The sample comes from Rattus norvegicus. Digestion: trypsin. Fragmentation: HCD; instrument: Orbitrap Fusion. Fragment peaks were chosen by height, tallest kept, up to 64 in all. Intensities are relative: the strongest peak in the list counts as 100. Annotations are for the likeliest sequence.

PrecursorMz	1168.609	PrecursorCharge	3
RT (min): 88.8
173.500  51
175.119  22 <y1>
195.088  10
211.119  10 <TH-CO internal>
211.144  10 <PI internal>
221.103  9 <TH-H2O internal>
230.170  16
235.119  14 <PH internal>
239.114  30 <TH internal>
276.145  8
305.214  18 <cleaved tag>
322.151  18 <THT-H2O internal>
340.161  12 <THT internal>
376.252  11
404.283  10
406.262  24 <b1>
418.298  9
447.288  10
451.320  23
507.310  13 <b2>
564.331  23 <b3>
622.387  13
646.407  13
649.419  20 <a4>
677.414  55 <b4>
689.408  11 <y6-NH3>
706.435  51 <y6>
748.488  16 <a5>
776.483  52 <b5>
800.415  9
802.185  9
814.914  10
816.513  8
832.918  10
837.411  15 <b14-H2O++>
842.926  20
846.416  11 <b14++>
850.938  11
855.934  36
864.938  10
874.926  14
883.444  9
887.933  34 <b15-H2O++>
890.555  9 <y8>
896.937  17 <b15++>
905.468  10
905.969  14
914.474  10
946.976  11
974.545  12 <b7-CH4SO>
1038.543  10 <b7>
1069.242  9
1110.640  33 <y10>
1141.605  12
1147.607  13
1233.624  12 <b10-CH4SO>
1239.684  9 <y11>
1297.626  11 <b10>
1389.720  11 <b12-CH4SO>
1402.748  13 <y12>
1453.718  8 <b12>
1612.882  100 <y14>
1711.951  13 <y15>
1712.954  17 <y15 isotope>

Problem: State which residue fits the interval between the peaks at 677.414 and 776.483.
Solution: The residue matching the gap of 99.069 is valine (V), residue mass 99.068.

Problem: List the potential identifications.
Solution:
- (tmtpro)-TTGIVM(ox)DSGDGVTHTVPIYEGYALPHAILR - very strong

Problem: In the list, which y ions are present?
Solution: y1, y6, y8, y10, y11, y12, y14 and y15.

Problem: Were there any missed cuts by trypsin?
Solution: Missed sites: 0.

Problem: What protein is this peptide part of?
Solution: Actin, cytoplasmic 2 (Actg1, P63259), residues 148 to 177; the same sequence is also encoded elsewhere (other genes: 4).

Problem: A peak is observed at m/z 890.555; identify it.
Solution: Identity of m/z 890.555: y8 - the last 8 residues (ALPHAILR), charge 1+.